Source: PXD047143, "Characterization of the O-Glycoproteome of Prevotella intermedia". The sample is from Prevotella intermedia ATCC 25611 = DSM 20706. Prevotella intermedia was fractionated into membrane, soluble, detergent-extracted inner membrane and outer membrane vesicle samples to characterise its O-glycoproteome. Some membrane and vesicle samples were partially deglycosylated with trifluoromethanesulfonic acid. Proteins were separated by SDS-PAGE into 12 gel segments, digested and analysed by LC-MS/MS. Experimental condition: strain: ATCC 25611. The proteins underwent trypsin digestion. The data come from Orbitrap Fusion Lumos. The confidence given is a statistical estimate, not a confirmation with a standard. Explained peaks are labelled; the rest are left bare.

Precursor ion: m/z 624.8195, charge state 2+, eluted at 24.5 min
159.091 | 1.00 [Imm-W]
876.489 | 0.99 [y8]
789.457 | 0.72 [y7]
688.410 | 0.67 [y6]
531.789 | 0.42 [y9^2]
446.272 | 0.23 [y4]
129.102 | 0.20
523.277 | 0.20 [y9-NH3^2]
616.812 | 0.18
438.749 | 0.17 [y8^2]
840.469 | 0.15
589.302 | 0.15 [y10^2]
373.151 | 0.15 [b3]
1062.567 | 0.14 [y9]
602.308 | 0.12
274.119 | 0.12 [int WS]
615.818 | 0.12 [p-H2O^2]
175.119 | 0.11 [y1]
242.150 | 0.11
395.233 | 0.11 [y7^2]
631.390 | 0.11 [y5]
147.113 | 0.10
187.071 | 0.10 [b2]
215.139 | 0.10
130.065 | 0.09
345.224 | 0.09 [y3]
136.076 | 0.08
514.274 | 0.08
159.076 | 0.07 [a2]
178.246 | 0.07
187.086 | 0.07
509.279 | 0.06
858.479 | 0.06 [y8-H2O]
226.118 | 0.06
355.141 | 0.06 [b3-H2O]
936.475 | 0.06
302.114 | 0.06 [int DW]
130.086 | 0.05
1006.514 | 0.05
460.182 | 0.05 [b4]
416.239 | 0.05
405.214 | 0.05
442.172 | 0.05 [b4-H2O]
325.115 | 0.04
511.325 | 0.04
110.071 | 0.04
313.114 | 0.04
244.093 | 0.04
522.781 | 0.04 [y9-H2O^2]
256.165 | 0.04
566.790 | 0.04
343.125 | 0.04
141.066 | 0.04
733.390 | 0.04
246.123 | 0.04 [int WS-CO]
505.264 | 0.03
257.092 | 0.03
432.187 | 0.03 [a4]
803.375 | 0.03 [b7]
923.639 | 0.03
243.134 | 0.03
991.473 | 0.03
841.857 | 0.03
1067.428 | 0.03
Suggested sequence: ADWSTGK(cam)TGIR
Conf.: 90%
Mass error: -1.1 ppm
Explained intensity: 72%
Backbone bonds with an ion: 9 of 10
Neutral mass: 1247.624 Da
Order not fixed by the main ion series: G9-I10